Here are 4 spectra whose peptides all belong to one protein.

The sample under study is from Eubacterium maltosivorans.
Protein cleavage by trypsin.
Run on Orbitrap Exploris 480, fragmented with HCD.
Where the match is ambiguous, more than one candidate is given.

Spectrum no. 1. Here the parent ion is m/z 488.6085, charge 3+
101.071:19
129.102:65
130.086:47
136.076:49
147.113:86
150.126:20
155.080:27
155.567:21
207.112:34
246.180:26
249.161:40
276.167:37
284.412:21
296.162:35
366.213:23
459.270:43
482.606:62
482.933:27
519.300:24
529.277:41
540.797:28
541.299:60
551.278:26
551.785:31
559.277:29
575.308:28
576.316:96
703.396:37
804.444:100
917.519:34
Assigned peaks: a1 at 101.07 | y1-H2O at 129.10 | y1-NH3 at 130.09 | Y immonium at 136.08 | y1 at 147.11 | y2 at 246.18 | b3-NH3 at 296.16 | b4-H2O at 366.21 | y8^2 at 459.27 | parent-H2O^3 at 482.61 | parent-NH3^3 at 482.93 | b5-H2O at 529.28 | y9^2 at 540.80 | b10-H2O^2 at 551.28 | y5 at 575.31 | y10^2 at 576.32 | y6 at 703.40 | y7 at 804.44 | y8 at 917.52
Match: QALAYITKDDVVK 99%

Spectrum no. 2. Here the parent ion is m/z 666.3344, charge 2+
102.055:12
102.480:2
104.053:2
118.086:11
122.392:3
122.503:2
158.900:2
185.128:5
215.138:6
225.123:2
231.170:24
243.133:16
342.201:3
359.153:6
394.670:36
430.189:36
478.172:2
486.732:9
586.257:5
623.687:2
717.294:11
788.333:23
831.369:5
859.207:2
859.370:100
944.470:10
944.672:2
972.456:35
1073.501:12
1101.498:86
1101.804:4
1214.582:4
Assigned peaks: E immonium at 102.06 | M immonium at 104.05 | y1 at 118.09 | AI internal at 185.13 | IE-CO internal at 215.14 | IE-H2O internal at 225.12 | y2 at 231.17 | IE internal at 243.13 | y3-H2O at 342.20 | b7^2 at 359.15 | b8^2 at 394.67 | b9^2 at 430.19 | b10^2 at 486.73 | b6 at 586.26 | b7 at 717.29 | b8 at 788.33 | b9 at 859.37 | b10 at 972.46 | a11 at 1073.50 | b11 at 1101.50 | b12 at 1214.58
Match: RGDGAEMAAIELV 99%

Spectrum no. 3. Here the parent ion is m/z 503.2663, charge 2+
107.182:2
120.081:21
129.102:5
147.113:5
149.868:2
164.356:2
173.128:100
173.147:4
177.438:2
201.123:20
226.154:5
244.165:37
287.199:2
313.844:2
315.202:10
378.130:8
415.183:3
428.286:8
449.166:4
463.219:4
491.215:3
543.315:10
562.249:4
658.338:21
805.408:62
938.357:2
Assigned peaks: F immonium at 120.08 | y1-H2O at 129.10 | y1 at 147.11 | a2 at 173.13 | b2 at 201.12 | y2-H2O at 226.15 | y2 at 244.17 | y3 at 315.20 | FDD internal at 378.13 | DDIA internal at 415.18 | y4 at 428.29 | b4 at 463.22 | LFDD internal at 491.22 | y5 at 543.32 | y6 at 658.34 | y7 at 805.41
Match: SLFDDIAPK 99%

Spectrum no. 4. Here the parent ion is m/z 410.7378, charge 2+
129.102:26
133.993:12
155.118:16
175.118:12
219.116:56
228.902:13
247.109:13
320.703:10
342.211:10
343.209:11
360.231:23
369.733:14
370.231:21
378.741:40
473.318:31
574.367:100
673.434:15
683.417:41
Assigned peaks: y1 at 175.12 | a2 at 219.12 | b2 at 247.11 | y3-NH3 at 343.21 | y3 at 360.23 | parent-CH4SO^2 at 378.74 | y4 at 473.32 | y5 at 574.37 | y6 at 673.43
Match: M(+15.99)VTLGKR 99%

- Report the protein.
  Large ribosomal subunit protein bL17 (rplQ, A0A4P9C891).

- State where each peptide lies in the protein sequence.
  MVTLGKR (48-54), QALAYITKDDVVK (62-74), SLFDDIAPK (75-83), RGDGAEMAAIELV (101-113).

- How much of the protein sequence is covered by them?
  Of the 113 residues in the protein, the peptides cover 42, or 37%.